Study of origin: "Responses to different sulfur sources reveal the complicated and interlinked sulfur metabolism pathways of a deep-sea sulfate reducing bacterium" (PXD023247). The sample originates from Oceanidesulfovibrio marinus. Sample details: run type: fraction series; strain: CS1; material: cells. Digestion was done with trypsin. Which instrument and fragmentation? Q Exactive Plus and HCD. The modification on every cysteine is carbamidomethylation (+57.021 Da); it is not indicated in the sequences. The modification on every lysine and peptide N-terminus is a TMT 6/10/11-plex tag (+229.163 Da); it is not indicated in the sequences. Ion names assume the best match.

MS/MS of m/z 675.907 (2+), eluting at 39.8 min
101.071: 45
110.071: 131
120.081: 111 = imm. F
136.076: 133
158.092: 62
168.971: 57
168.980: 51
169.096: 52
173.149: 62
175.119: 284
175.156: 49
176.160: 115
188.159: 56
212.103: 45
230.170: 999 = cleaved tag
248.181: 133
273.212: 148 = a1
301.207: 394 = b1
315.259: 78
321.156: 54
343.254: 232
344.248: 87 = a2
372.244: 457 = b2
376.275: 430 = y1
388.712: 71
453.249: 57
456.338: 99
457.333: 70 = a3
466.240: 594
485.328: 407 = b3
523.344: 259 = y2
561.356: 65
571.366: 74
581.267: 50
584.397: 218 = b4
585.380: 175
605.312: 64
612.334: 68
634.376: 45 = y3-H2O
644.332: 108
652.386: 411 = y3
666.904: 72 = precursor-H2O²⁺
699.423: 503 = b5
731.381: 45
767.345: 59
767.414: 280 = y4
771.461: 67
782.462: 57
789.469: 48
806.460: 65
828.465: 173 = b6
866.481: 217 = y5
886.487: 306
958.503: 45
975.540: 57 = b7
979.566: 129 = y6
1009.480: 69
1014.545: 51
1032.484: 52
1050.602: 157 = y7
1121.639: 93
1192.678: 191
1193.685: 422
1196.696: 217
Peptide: AALVDEFK
Reliability: 99%
Runners-up: none close
Modifications: only the fixed ones | Matched intensity: 54% | Bonds covered: 7 of 7 | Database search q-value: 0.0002 | Source protein: MinD/ParA family protein (DQK91_19180, A0A6P1ZBG2) | Taxon: Oceanidesulfovibrio marinus | Order not fixed by the main ion series: none
Another precursor seems to contribute: LIEWDQYR (2+, m/z 676.36): 175.119 y1 | 456.338 b2 | 466.240 y3 | 581.267 y4 | 585.380 b3 | 767.345 y5 | 771.461 b4 | 886.487 b5 | 1014.545 b6